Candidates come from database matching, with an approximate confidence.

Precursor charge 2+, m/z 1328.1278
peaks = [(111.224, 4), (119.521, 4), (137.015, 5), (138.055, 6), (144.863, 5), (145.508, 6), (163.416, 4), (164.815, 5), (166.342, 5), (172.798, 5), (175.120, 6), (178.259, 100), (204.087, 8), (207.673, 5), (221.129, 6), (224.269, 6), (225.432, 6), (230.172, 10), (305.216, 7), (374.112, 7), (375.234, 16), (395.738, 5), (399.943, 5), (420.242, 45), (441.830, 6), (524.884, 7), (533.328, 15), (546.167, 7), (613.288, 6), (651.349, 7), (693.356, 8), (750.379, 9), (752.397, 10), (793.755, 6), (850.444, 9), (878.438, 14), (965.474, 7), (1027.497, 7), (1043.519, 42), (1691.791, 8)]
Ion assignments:
175.120,y1+ +R
375.234,y3+ +LS
651.349,y5+ +FE
752.397,y6+ +T
1043.519,y8+ +QY
420.242,b1+ +(+304.21)-D
533.328,b2+ +L
693.356,b3+ +C(+57.02)
750.379,b4+ +G
878.438,b5+ +Q
965.474,b6+ +S
850.444,a5+
305.216,intact tag
Proposed sequence: (+304.21)-DLC(+57.02)GQSTTQAMDQYTFELSR [99%]
Precursor error: +5.0 ppm
Intensity explained: 43%
Backbone bonds with an ion: 11 of 19
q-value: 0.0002
Protein match: Vitamin D-binding protein (Gc, P21614)
Position in protein: 333-352
Taxon: Mus musculus
Observed mass: 2654.241 Da
Residues the ladder does not order: T7-D12, Q13-Y14, F16-E17, L18-S19

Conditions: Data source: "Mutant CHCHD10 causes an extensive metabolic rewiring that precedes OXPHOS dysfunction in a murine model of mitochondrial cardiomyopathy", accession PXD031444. The material is from Mus musculus. Sample details: material: heart. The proteins had been digested by trypsin. The instrument was Orbitrap Fusion Lumos, and the fragmentation method was HCD.